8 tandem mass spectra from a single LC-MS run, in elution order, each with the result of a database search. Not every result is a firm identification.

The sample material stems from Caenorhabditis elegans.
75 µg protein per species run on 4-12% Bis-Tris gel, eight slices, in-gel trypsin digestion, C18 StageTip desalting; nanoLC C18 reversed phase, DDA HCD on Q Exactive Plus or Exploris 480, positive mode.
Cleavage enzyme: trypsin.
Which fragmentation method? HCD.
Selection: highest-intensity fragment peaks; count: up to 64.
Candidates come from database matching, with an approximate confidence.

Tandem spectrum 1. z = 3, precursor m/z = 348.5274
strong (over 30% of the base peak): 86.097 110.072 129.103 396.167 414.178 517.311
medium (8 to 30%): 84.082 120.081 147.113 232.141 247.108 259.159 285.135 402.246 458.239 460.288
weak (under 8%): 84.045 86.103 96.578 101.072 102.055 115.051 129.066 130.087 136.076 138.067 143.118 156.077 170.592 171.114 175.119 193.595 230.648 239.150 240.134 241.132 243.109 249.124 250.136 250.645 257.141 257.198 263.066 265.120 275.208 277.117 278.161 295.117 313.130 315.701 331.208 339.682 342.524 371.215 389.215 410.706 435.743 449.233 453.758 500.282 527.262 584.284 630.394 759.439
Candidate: HFELGGQKK (secure)
Bond coverage: 7 of 8
Fragment ions:
ion	m/z
immonium E-H2O	84.045
immonium K-NH3	84.082
immonium L/I	86.097
immonium Q	101.072
immonium E	102.055
immonium H	110.072
int(GG)	115.051
immonium F	120.081
y1-H2O	129.103
y1-NH3	130.087
int(LG-CO)	143.118
y1	147.113
int(LG)	171.114
y4(2+)	230.648
int(GGQ)	243.109
int(FE-CO)	249.124
y5-NH3(2+)	250.645
a2	257.141
y2-H2O	257.198
y5(2+)	259.159
y2	275.208
int(FE)	277.117
b2	285.135
y6(2+)	315.701
p-H2O(3+)	342.524
y7-H2O(2+)	371.215
b3-H2O	396.167
b3	414.178
b8(2+)	449.233
y8(2+)	453.758
y4	460.288
y5-NH3	500.282
y5	517.311
b4	527.262
b5	584.284
y6	630.394
y7	759.439

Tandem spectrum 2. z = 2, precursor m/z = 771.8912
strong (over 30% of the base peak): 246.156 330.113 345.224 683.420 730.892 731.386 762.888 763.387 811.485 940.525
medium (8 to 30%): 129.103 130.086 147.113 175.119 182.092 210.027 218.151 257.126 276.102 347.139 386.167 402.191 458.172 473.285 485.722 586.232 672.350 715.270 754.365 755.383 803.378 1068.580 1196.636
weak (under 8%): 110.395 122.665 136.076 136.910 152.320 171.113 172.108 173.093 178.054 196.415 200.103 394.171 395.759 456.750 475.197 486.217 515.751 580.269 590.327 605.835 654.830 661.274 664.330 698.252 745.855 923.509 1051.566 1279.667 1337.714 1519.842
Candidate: QAM[Oxidation]QQEQPLQVAR (secure)
Bond coverage: 10 of 12
Fragment ions:
ion	m/z
int(VA)	171.113
a2	172.108
y1	175.119
b2-H2O	182.092
b2	200.103
y2	246.156
int(QQ)	257.126
int(M[Oxidation]Q)	276.102
b3-NH3	330.113
y3	345.224
b3	347.139
int(QQE)	386.167
b4-NH3	458.172
y4	473.285
b4	475.197
b5-NH3	586.232
y6	683.420
b6-NH3	715.270
p-H2O(2+)	762.888
p-H2O(2+) iso1	763.387
y7	811.485
y8	940.525
y9	1068.580
y10	1196.636

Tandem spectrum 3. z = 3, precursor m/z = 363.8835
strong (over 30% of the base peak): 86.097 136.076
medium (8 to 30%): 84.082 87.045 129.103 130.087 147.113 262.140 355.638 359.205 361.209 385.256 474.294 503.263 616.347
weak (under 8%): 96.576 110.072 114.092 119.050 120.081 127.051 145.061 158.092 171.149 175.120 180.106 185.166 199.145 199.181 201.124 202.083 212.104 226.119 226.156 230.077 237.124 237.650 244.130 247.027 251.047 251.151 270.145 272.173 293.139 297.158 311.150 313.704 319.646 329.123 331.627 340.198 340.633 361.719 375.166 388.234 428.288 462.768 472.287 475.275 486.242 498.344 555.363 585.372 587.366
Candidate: KPNYLIVDK (secure)
Bond coverage: 7 of 8
Fragment ions:
ion	m/z
immonium K-NH3	84.082
immonium L/I	86.097
y1-H2O	129.103
y1-NH3	130.087
immonium Y	136.076
y1	147.113
int(PN)	212.104
b2	226.156
y4(2+)	237.650
y2-H2O	244.130
y2	262.140
b3	340.198
y3	361.209
int(PNY)	375.166
y4	474.294
b4	503.263
b5	616.347

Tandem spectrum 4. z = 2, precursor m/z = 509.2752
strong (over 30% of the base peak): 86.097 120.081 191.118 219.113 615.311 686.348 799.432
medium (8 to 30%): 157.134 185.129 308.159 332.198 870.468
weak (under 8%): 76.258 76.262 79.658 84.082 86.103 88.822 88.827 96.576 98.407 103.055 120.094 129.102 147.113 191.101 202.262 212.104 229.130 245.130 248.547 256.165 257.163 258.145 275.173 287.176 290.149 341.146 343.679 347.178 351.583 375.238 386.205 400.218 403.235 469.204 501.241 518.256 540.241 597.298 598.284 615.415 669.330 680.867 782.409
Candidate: FALAPNEQK (probable)
Bond coverage: 7 of 8
Fragment ions:
ion	m/z
immonium K-NH3	84.082
immonium L/I	86.097
immonium F	120.081
y1-H2O	129.102
y1	147.113
int(AL-CO)	157.134
int(AL)	185.129
a2	191.118
int(PN)	212.104
b2	219.113
int(ALA)	256.165
y2-H2O	257.163
y2-NH3	258.145
y2	275.173
y5(2+)	308.159
b3	332.198
int(PNE)	341.146
y6(2+)	343.679
a4	375.238
y3-H2O	386.205
y7(2+)	400.218
b4	403.235
int(PNEQ)	469.204
y4	518.256
b6-NH3	597.298
y5-NH3	598.284
y5	615.311
y6	686.348
y7-NH3	782.409
y7	799.432
y8	870.468

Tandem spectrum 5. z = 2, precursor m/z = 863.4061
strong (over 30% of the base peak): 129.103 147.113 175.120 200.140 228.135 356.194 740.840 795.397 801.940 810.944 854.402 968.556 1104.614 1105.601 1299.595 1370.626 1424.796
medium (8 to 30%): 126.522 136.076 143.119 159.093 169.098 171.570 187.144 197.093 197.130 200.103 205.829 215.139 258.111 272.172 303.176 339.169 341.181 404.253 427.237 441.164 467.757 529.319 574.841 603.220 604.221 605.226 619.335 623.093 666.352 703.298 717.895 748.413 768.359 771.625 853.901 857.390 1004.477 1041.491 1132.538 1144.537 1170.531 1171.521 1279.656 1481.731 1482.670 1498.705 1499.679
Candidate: NIQAEEM[Oxidation]VEFDSGIK (probable)
Bond coverage: 9 of 14
Fragment ions:
ion	m/z
y1-H2O	129.103
y1	147.113
a2	200.140
b2	228.135
b3-NH3	339.169
b3	356.194
y4	404.253
b4	427.237
y6	666.352
y13-H2O(2+)	740.840
b7-CH4SO	768.359
y7	795.397
p-H2O(2+)	854.402
y9	1041.491
y10	1170.531
y11	1299.595
y12	1370.626
y13	1498.705

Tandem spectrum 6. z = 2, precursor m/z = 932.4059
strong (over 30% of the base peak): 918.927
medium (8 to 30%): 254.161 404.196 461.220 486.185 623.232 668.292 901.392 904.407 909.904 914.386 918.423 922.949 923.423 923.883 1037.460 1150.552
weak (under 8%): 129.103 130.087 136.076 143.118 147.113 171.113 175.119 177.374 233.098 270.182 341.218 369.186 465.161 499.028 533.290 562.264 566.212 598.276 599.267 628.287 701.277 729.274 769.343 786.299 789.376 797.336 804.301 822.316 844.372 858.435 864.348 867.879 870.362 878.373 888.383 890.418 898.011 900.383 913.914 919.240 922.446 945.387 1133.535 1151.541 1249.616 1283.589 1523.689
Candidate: no peptide assigned

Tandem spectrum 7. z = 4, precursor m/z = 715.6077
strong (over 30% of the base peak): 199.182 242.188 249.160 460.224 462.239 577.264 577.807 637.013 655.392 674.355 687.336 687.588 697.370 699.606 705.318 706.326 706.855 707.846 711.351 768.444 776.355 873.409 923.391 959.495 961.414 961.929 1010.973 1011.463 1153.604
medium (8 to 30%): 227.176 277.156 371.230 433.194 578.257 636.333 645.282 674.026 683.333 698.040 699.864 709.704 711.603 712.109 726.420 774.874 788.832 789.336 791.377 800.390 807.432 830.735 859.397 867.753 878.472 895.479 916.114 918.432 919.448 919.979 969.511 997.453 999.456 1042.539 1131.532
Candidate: IKEVQQLVDEEHKNFVM[Oxidation]AQDTADR (secure)
Bond coverage: 14 of 23
Fragment ions:
ion	m/z
b2	242.188
b3	371.230
y4	462.239
y5	577.264
y23(4+)	687.336
y23(4+) iso1	687.588
p-CH4SO(4+)	699.606
y6	705.318
y12(2+)	706.326
p-NH3(4+)	711.351
p-NH3(4+) iso1	711.603
b6	726.420
y13(2+)	774.874
y7	776.355
y8-CH4SO	859.397
y22(3+)	873.409
y23(3+)	916.114
y8	923.391
y16(2+)	961.414
y17(2+)	1010.973
b17(2+)	1042.539
y19(2+)	1131.532

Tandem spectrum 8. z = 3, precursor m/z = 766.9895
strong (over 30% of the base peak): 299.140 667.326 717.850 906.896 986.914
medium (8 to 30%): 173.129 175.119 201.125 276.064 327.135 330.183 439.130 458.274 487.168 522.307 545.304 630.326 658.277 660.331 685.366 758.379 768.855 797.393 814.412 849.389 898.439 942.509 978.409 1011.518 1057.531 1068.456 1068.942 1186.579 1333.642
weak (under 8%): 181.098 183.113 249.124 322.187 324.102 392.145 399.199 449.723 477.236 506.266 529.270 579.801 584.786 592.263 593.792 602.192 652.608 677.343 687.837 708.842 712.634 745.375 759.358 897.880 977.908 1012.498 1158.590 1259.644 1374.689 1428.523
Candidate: YYC[Carbamidomethyl]DYC[Carbamidomethyl]DTFLTHDSPSVR (secure)
Bond coverage: 14 of 17
Fragment ions:
ion	m/z
y1	175.119
int(TF)	249.124
int(C[Carbamidomethyl]D)	276.064
a2	299.140
int(YC[Carbamidomethyl])	324.102
b2	327.135
y7(2+)	399.199
int(YC[Carbamidomethyl]D)	439.130
y8(2+)	449.723
y4	458.274
int(DTFL)	477.236
b3	487.168
y9(2+)	506.266
y5	545.304
y10(2+)	579.801
b4	602.192
y11(2+)	630.326
y16(3+)	658.277
y6	660.331
y12(2+)	687.837
y17(3+)	712.634
y7	797.393
y14(2+)	849.389
y8	898.439
y15(2+)	906.896
y16-H2O(2+)	977.908
y16-NH3(2+)	978.409
y16(2+)	986.914
y9	1011.518
y17(2+)	1068.456
y10	1158.590
y11	1259.644